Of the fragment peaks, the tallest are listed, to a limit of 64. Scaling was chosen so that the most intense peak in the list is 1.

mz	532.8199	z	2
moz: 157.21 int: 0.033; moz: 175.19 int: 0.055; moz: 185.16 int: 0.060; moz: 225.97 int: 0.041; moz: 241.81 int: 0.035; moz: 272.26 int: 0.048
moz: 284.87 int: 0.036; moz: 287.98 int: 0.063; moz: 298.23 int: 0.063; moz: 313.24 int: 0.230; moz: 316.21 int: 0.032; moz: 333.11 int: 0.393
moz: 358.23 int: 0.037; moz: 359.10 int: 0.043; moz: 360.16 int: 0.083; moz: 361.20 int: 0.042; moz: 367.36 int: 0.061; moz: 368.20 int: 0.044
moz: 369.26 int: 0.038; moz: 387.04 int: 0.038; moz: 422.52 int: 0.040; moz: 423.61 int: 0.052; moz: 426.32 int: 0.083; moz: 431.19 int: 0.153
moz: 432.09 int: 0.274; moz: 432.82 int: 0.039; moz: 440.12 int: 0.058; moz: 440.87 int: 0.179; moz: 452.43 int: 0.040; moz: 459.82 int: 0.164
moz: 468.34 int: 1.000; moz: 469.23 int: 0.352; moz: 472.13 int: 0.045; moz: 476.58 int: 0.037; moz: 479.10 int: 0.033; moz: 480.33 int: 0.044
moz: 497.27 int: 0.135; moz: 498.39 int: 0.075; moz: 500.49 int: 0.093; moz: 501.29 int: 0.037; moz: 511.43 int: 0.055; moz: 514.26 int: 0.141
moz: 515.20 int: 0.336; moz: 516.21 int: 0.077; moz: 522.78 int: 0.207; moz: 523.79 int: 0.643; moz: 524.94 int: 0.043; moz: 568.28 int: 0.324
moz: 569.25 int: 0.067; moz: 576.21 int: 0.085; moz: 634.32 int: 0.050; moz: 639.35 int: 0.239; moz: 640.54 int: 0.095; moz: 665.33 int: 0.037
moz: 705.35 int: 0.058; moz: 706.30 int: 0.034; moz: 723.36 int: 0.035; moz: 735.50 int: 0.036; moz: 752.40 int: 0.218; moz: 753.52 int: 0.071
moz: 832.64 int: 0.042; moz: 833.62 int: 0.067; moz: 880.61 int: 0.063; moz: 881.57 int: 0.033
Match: AIQLAHAGRK (confidence 99%)
Elemental formula: C46H81N17O12
Calculated mass: 1063.6251 Da
Bonds covered: 7 of 9
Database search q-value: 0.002
Protein's organism: Thermaerobacillus caldiproteolyticus
Measured neutral mass: 1063.625 Da
Peptide ends: one end was not made by the enzyme
Peak annotations:
moz: 157.21 int: 0.033 ion: ?; moz: 175.19 int: 0.055 ion: ?; moz: 185.16 int: 0.060 ion: b2; moz: 225.97 int: 0.041 ion: ?; moz: 241.81 int: 0.035 ion: ?; moz: 272.26 int: 0.048 ion: ?
moz: 284.87 int: 0.036 ion: ?; moz: 287.98 int: 0.063 ion: ?; moz: 298.23 int: 0.063 ion: ?; moz: 313.24 int: 0.230 ion: b3; moz: 316.21 int: 0.032 ion: ?; moz: 333.11 int: 0.393 ion: ?
moz: 358.23 int: 0.037 ion: ?; moz: 359.10 int: 0.043 ion: ?; moz: 360.16 int: 0.083 ion: y3; moz: 361.20 int: 0.042 ion: ?; moz: 367.36 int: 0.061 ion: ?; moz: 368.20 int: 0.044 ion: ?
moz: 369.26 int: 0.038 ion: ?; moz: 387.04 int: 0.038 ion: ?; moz: 422.52 int: 0.040 ion: ?; moz: 423.61 int: 0.052 ion: ?; moz: 426.32 int: 0.083 ion: b4; moz: 431.19 int: 0.153 ion: y4
moz: 432.09 int: 0.274 ion: ?; moz: 432.82 int: 0.039 ion: ?; moz: 440.12 int: 0.058 ion: ?; moz: 440.87 int: 0.179 ion: y8++; moz: 452.43 int: 0.040 ion: ?; moz: 459.82 int: 0.164 ion: b9++
moz: 468.34 int: 1.000 ion: ?; moz: 469.23 int: 0.352 ion: ?; moz: 472.13 int: 0.045 ion: ?; moz: 476.58 int: 0.037 ion: ?; moz: 479.10 int: 0.033 ion: ?; moz: 480.33 int: 0.044 ion: b5-NH3
moz: 497.27 int: 0.135 ion: b5; moz: 498.39 int: 0.075 ion: ?; moz: 500.49 int: 0.093 ion: ?; moz: 501.29 int: 0.037 ion: ?; moz: 511.43 int: 0.055 ion: ?; moz: 514.26 int: 0.141 ion: ?
moz: 515.20 int: 0.336 ion: ?; moz: 516.21 int: 0.077 ion: ?; moz: 522.78 int: 0.207 ion: ?; moz: 523.79 int: 0.643 ion: parent-H2O++; moz: 524.94 int: 0.043 ion: ?; moz: 568.28 int: 0.324 ion: y5
moz: 569.25 int: 0.067 ion: y5 iso1; moz: 576.21 int: 0.085 ion: ?; moz: 634.32 int: 0.050 ion: b6; moz: 639.35 int: 0.239 ion: y6; moz: 640.54 int: 0.095 ion: y6 iso1; moz: 665.33 int: 0.037 ion: ?
moz: 705.35 int: 0.058 ion: b7; moz: 706.30 int: 0.034 ion: b7 iso1; moz: 723.36 int: 0.035 ion: ?; moz: 735.50 int: 0.036 ion: ?; moz: 752.40 int: 0.218 ion: y7; moz: 753.52 int: 0.071 ion: y7 iso1
moz: 832.64 int: 0.042 ion: ?; moz: 833.62 int: 0.067 ion: ?; moz: 880.61 int: 0.063 ion: ?; moz: 881.57 int: 0.033 ion: ?

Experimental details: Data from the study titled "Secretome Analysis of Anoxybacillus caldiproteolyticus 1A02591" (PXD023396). The sample was obtained from Thermaerobacillus caldiproteolyticus. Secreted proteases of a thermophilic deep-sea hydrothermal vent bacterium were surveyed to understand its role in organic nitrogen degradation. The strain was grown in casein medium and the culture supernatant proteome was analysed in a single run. Sample conditions: strain: 1A02591; material: culture supernatant (secretome); medium: casein medium (0.3% casein, 0.2% yeast extract, artificial seawater, pH 7.5); time: 12 h growth at 55°C; extract: TCA/acetone precipitated proteins, trypsin digest; genome: JAEILW000000000. Digestion was done with trypsin. Fragmentation by CID; spectra measured on LTQ Orbitrap Elite. Fragments were measured at unit resolution, so match them within 0.5 m/z.